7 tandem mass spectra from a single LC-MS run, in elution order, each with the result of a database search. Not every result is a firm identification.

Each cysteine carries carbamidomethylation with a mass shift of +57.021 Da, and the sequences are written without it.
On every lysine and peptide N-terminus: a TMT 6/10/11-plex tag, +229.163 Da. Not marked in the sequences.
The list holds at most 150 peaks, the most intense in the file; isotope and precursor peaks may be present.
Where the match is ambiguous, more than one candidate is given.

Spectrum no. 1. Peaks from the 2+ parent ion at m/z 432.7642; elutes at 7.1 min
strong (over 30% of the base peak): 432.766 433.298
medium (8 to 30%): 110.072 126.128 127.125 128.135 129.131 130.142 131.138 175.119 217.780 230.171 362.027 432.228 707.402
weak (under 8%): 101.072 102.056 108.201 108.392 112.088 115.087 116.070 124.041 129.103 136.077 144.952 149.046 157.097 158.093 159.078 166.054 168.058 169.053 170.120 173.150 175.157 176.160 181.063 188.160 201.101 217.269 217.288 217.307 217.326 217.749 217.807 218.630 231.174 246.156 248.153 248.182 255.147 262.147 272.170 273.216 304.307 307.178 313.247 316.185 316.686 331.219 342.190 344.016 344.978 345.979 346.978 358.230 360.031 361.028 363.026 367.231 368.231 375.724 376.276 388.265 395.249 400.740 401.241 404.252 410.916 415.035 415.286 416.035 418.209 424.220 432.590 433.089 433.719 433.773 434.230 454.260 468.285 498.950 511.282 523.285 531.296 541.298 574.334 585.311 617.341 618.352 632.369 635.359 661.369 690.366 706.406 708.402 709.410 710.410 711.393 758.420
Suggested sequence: unassigned

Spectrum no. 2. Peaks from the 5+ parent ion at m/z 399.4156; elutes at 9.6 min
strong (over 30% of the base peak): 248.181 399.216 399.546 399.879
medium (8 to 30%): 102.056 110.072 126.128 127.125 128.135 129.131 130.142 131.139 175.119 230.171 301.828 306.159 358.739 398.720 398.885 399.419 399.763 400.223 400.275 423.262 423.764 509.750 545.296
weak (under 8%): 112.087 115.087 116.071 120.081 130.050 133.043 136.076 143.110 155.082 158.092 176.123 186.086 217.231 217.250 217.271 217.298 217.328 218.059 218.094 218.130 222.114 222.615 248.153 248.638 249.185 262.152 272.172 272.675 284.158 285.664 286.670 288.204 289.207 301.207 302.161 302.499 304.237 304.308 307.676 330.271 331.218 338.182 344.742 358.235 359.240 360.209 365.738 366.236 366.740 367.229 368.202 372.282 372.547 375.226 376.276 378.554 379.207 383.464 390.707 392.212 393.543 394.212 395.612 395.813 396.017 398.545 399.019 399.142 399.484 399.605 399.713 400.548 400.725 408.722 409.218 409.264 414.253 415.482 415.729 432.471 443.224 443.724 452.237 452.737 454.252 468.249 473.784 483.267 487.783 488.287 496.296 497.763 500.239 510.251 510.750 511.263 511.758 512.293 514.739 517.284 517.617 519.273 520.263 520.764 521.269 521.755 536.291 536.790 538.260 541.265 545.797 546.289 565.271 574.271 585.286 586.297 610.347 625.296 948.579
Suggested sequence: none found

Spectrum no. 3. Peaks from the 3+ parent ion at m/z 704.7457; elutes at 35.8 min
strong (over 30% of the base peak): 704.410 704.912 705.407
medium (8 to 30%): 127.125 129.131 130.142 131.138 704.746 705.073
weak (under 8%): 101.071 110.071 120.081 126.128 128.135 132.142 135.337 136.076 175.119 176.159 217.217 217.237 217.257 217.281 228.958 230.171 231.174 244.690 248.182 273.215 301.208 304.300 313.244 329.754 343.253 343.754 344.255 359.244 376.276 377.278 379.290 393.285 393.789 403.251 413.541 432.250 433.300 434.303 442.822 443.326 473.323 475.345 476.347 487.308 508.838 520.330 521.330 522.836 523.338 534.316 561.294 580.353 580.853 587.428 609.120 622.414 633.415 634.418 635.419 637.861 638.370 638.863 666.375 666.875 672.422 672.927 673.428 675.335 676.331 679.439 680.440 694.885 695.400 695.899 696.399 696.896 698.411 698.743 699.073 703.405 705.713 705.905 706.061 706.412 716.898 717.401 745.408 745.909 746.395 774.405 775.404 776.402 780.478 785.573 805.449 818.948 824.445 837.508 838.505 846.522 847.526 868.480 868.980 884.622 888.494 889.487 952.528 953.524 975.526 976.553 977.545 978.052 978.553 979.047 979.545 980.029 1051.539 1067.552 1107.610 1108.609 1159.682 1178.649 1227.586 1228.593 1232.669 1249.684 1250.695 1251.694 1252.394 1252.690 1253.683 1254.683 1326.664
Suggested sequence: not identified
Several fragments fit a peptide of similar m/z: AMENVLSGK, 2+, precursor 703.91. Ions: y1+ at 376.28, b2+ at 432.25, y2+ at 433.30, y3+ at 520.33, b3+ at 561.29, y4+ at 633.42, b4+ at 675.34, b5+ at 774.41, y6+ at 846.52

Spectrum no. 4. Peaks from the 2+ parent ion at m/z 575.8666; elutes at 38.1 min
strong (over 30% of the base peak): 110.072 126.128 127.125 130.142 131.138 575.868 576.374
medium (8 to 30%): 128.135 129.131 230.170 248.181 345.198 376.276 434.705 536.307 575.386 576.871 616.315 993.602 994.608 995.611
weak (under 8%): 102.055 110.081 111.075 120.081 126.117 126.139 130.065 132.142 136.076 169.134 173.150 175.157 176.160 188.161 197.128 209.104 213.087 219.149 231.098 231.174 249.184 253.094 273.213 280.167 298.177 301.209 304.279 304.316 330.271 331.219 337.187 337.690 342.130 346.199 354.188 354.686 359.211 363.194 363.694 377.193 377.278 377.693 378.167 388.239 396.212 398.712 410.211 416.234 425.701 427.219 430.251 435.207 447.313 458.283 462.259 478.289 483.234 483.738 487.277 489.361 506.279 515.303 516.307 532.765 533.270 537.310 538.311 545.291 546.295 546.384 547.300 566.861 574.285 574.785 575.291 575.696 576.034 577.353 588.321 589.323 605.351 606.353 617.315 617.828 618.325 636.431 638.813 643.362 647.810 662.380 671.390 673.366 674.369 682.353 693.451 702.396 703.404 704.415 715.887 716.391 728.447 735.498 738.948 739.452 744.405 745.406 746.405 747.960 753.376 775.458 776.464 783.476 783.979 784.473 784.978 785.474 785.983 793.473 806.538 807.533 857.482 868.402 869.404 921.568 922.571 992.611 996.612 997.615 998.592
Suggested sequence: none found

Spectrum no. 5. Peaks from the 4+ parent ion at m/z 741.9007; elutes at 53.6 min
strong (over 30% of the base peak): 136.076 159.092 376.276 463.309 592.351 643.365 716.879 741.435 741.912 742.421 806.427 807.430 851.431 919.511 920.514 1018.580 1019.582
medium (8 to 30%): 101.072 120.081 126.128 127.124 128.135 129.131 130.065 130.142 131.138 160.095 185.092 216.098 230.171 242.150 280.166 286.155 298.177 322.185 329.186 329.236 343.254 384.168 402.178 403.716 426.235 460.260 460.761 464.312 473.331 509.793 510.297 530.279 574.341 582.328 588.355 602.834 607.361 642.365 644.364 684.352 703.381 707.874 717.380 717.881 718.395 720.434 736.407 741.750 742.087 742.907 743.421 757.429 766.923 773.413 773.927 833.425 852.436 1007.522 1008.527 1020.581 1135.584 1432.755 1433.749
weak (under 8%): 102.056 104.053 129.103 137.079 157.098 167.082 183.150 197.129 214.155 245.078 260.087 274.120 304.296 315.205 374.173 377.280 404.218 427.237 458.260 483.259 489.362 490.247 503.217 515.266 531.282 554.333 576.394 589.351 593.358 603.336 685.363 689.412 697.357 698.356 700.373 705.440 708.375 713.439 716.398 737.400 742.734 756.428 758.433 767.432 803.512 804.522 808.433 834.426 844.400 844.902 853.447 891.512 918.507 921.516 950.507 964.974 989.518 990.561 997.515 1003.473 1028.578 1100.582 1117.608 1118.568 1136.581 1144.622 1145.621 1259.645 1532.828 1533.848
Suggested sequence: LREVMSQMDLTDIYRTFYPK
Match confidence: low
Other possibilities: nothing close
Annotation: immonium Q at 101.07, immonium E at 102.06, immonium M at 104.05, immonium F at 120.08, tag reporter at 126.13, tag reporter at 127.12, tag reporter at 128.14, tag reporter at 129.13, tag reporter at 130.14, tag reporter at 131.14, immonium Y at 136.08, immonium Y isotope at 137.08, cleaved tag at 230.17, b1+ at 343.25, y1+ at 376.28, y1+ isotope at 377.28, y2+ at 473.33, b10-H2O++ at 707.87, b10-H2O++ isotope at 708.38, y9++ at 716.40, b10++ at 716.88, b10++ isotope at 717.38, b10++ 2nd isotope at 717.88, precursor-H2O++++ at 737.40, y10++ at 766.92, b10+ at 1432.76, b10+ isotope at 1433.75, y10+ at 1532.83

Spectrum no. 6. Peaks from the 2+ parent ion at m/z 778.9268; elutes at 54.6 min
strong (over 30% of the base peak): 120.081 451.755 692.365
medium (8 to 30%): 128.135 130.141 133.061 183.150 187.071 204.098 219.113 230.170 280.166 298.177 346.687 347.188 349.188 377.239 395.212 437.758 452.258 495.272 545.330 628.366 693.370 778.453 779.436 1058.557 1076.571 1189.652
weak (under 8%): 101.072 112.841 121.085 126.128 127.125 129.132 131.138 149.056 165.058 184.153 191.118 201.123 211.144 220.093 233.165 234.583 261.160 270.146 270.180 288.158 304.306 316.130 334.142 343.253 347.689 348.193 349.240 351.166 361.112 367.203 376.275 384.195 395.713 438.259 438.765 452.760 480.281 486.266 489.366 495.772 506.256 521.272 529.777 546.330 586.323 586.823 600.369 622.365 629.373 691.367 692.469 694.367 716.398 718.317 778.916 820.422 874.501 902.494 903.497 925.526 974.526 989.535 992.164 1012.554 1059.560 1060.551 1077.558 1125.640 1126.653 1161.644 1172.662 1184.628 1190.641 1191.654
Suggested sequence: unassigned

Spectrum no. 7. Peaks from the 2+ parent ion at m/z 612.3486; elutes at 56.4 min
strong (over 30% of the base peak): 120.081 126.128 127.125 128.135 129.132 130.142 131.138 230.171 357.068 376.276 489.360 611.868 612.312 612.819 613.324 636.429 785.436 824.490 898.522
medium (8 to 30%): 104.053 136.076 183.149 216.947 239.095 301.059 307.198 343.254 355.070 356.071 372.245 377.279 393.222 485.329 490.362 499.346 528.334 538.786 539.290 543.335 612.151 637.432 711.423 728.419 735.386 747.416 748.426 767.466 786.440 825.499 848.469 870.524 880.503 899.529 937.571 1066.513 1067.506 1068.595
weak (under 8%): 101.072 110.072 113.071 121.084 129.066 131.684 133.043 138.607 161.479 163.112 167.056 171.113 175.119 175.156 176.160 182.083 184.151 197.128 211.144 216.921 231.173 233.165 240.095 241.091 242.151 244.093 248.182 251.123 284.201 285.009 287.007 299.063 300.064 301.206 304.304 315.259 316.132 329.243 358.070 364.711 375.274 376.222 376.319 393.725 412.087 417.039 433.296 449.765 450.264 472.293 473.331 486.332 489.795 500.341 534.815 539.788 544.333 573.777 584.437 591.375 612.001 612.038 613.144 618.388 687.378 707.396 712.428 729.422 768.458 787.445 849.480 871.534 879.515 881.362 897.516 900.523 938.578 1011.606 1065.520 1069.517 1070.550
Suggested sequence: unknown
Several fragments fit a peptide of similar m/z: AAIQDGLLGMFLK, 3+, precursor 612.37. Ions: b2+ at 372.25, y1+ at 376.28, b3+ at 485.33, y2+ at 489.36, y3+ at 636.43, b5+ at 728.42, y4+ at 767.47, b6+ at 785.44, y5+ at 824.49, b7+ at 898.52, y6+ at 937.57, b8+ at 1011.61

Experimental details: Source species: Rattus norvegicus. Experimental condition: material: adenohypophysis; multiplexed conditions: negative control and GnRH (gonadorelin) treated. Digested with trypsin. The fragmentation method was HCD, and the measurements were made on Q Exactive HF.